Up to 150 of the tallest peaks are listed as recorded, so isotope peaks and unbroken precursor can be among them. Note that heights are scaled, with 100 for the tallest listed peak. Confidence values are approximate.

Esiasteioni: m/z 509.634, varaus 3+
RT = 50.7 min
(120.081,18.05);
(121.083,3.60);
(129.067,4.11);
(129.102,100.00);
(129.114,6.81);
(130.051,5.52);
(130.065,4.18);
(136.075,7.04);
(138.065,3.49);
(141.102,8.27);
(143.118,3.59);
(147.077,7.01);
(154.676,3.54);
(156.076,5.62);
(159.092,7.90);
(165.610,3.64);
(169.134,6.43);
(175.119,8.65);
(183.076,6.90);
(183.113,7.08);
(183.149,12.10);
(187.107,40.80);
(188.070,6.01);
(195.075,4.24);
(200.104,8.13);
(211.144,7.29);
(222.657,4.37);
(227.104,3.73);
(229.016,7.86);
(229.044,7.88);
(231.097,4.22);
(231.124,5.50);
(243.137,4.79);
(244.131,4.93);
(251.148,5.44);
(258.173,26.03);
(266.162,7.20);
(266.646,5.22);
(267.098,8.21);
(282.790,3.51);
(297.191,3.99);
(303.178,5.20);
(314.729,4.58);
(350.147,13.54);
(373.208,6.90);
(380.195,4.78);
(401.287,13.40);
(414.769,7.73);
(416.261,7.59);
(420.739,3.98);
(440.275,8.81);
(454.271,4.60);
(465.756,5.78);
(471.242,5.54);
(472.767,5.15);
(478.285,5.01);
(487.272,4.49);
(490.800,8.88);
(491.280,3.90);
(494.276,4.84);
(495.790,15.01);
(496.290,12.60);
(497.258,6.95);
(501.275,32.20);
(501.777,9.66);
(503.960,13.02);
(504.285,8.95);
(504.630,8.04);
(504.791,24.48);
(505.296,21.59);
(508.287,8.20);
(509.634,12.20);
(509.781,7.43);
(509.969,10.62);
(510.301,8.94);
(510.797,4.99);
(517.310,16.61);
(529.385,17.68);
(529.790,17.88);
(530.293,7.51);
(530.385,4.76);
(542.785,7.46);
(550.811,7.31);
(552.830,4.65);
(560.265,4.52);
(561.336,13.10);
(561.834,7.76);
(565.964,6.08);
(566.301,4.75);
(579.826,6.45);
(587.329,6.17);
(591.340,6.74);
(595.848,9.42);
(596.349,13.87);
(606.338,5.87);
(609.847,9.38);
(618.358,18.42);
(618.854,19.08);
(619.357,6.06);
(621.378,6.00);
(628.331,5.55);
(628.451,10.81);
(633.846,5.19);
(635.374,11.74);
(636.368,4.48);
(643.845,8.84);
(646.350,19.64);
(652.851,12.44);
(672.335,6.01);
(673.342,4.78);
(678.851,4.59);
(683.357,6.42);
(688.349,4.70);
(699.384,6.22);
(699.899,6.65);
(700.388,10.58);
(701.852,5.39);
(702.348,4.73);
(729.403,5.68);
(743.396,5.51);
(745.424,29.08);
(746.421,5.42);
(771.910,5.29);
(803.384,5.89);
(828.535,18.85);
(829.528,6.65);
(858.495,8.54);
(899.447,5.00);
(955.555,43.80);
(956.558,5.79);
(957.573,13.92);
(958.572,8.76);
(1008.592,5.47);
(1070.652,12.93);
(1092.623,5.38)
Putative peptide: KEAQLEAEVKLLR (0.90)
PTMs: none | Chemical formula: C67H119N19O21 | Matched intensity: 15% | Backbone bonds with an ion: 9 of 12 | From protein: Golgi-associated PDZ and coiled-coil motif-containing protein (GOPC, Q9HD26) | Taxon: Homo sapiens | Observed mass: 1525.880 Da
What each peak is:
129.114	Imm-R
175.119	y1
314.729	y5++
401.287	y3
414.769	y7++
503.960	parent-NH3+++
509.634	parent+++
509.969	parent+++ isotope
510.301	parent+++ 2nd isotope
529.385	y4
530.385	y4 isotope
628.451	y5
635.374	y11++
699.899	y12++
828.535	y7
899.447	b8
957.573	y8
958.572	y8 isotope
1070.652	y9
Apparently also in the isolation window: KHLEINPDHPIVETLRQ, 4+, precursor 510.53. Ions: y1 147.077, b2 266.162, y2 303.178, y3 416.261, b4 508.287, y4 517.310, y5 646.350, y6 745.424, y8 955.555, y9 1092.623

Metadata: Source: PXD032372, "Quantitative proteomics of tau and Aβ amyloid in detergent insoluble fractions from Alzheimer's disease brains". Sample source (organism): Homo sapiens. Experimental condition: material: frontal cortex; clinical group: Alzheimer's disease. enzyme=Lys-N. Spectra were acquired by HCD fragmentation; the instrument was Orbitrap Eclipse.